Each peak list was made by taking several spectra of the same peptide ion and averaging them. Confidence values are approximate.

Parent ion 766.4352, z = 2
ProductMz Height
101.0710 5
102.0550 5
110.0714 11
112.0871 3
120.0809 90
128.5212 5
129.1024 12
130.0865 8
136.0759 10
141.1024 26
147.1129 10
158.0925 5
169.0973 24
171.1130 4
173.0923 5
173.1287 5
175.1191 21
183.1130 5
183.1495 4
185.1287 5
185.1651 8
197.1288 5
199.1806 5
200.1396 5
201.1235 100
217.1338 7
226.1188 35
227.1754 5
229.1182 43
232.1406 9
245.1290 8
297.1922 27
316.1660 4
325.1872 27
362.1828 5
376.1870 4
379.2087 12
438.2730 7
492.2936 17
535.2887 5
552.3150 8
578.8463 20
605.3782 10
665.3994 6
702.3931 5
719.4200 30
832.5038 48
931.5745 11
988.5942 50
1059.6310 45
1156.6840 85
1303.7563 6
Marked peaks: y1 (175.1191), y2 (232.1406), y3 (379.2087), y4 (492.2936), y5 (605.3782), y6 (719.4200), y7 (832.5038), y8 (931.5745), y9 (988.5942), y10 (1059.6310), y11 (1156.6840), y11^2 (578.8463), y12 (1303.7563), b2 (229.1182), b3 (376.1870), y1-NH3 (158.0925), y3-NH3 (362.1828), y6-NH3 (702.3931), a2 (201.1235), int PA-CO (141.1024), int PA (169.0973), int IL-CO (199.1806), int FP-CO (217.1338), int PAG (226.1188), int IL (227.1754), int FP (245.1290), int FPA (316.1660), int PAGV (325.1872), int PAGVI (438.2730), int PAGVIN (552.3150), imm(R-NH3) (112.0871), imm(F) (120.0809)
Possible peptides:
  DIFPAGVINILFGR	0.99
Molecular formula: C73H114N18O18
Bond coverage: 12 of 13
From protein: Gamma-aminobutyraldehyde dehydrogenase (patD, P77674)
Location: 190-203
Residues whose order the peaks leave open: D1-I2

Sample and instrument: The sample is from Escherichia coli. The technique used to fragment the peptides was HCD.